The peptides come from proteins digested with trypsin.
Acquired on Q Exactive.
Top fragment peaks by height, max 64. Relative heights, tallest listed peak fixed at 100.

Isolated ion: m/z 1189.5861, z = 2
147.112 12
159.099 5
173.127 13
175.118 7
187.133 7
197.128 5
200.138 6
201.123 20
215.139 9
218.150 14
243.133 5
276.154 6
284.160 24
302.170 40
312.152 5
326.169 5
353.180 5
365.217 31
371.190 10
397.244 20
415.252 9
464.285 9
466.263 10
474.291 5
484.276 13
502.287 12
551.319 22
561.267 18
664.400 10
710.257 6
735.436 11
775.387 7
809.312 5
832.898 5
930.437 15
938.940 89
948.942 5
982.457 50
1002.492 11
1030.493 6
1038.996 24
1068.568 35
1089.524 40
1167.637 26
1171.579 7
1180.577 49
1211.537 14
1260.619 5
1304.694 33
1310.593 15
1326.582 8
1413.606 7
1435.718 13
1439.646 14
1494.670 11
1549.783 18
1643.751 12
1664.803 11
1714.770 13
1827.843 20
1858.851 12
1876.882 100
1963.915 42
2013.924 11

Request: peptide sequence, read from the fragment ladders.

Precursor (2+) at m/z 1189.5861: neutral mass 2377.158 Da.

Stepping through the y ions from the C-terminus, beginning from water plus a proton (19.018):
y1 147.112: +128.094 = K
y2 218.150: +71.038 = A
y3 365.217: +147.067 = F
y4 464.285: +99.068 = V
y5 551.319: +87.034 = S
y6 664.400: +113.081 = L/I
y7 735.436: +71.036 = A
y? 1068.568: +333.132 = possibly F + W, or M(+15.99) + W (order not shown)
y? 1167.637: +99.069 = V
y? 1304.694: +137.057 = H
y? 1435.718: +131.024 = M
y? 1664.803: +229.085 = possibly D + N (order not shown)
y? 1876.882: +212.079 = possibly D + P (order not shown)
y? 1963.915: +87.033 = S
End of the y ladder to MH+: 414.25 = residues left unassigned

Series: b; read from: N-terminus; start: a proton (1.007):
b2 201.123: +200.116 = possibly L/I + S, or T + V (order not shown)
b3 302.170: +101.047 = T
b4 415.252: +113.082 = L/I
b5 502.287: +87.035 = S
b? 1211.537: +709.250 = residues left unassigned
b? 1310.593: +99.056 = V
b? 1439.646: +129.053 = E
b? 1643.751: +204.105 = possibly F + G (order not shown)
b? 1714.770: +71.019 = A
b? 1827.843: +113.073 = L/I
b? 2013.924: +186.081 = possibly W, or A + D, or E + G, or S + V (order not shown)
Whole peptide (MH+, less water) minus the last b ion: 346.23 = residues left unassigned

These steps get as far as <gap 200.116>TLS<gap 212.079><gap 229.085>MHVE<gap 204.105>ALSVFAK, leaving the gaps open. Each L may be isoleucine.

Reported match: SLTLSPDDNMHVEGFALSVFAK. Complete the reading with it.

SL accounts for the 200.116 gap (calc. 200.116).
PD accounts for the 212.079 gap (calc. 212.080).
DN accounts for the 229.085 gap (calc. 229.070).
GF accounts for the 204.105 gap (calc. 204.090).
Whole peptide: calculated 2377.162 Da, measured 2377.158.

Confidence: 99%
Interpreted peaks: 147.112 y1, 218.150 y2, 365.217 y3, 464.285 y4, 551.319 y5, 664.400 y6, 735.436 y7, 1068.568 y10, 1167.637 y11, 1304.694 y12, 1435.718 y13, 1549.783 y14, 775.387 y14^2, 1664.803 y15, 832.898 y15^2, 1876.882 y17, 938.940 y17^2, 1963.915 y18, 982.457 y18^2, 1038.996 y19^2, 1089.524 y20^2, 201.123 b2, 302.170 b3, 415.252 b4, 502.287 b5, 1211.537 b11, 1310.593 b12, 1439.646 b13, 1643.751 b15, 1714.770 b16, 1827.843 b17, 2013.924 b19, 200.138 y2-H2O, 1858.851 y17-H2O, 930.437 y17-NH3^2, 1030.493 y19-NH3^2, 284.160 b3-H2O, 397.244 b4-H2O, 484.276 b5-H2O, 948.942 b18-H2O^2, 173.127 a2, 474.291 a5, 1180.577 prec-H2O^2, 197.128 internal LT-H2O, 215.139 internal LT, 710.257 internal PDDNMH